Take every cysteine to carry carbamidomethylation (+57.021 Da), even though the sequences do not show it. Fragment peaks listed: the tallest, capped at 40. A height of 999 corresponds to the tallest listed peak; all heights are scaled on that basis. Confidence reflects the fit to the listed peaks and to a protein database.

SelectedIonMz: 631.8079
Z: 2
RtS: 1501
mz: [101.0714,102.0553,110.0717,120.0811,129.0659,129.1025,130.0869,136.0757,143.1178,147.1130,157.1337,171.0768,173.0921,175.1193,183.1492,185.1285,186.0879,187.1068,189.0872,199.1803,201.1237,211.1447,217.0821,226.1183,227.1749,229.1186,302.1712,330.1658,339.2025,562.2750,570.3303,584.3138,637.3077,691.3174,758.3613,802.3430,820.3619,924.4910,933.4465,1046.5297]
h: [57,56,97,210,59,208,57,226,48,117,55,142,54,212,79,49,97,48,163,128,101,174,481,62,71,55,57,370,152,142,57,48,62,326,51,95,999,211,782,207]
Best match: TDIIEECNIR
Conf.: near certain
Mods: only the fixed ones | Formula: C51H87N15O20S | Monoisotopic mass: 1261.5973 Da | Share of listed intensity explained: 62% | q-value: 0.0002 | Organism: Anaerostipes caccae | Neutral mass: 1261.601 Da | Residues whose order the peaks leave open: T1-D2, C7-I9
Peak identities: 102.0553: E immonium | 175.1193: y1 | 189.0872: a2 | 199.1803: internal-II-CO | 201.1237: internal-DI-CO | 217.0821: b2 | 227.1749: internal-II | 229.1186: internal-DI | 302.1712: a3 | 330.1658: b3 | 562.2750: y4 | 691.3174: y5 | 820.3619: y6 | 933.4465: y7 | 1046.5297: y8

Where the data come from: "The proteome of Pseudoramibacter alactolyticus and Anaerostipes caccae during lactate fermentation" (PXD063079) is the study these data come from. Species listed for the study: Anaerostipes caccae and Pseudoramibacter alactolyticus. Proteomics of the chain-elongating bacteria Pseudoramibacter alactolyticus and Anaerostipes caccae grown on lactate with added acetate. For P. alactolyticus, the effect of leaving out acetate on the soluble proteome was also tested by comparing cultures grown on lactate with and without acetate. Sample conditions: material: cells; time: mid-exponential phase. Digestion enzyme: trypsin. Fragmentation was carried out by HCD, with Q Exactive as the instrument.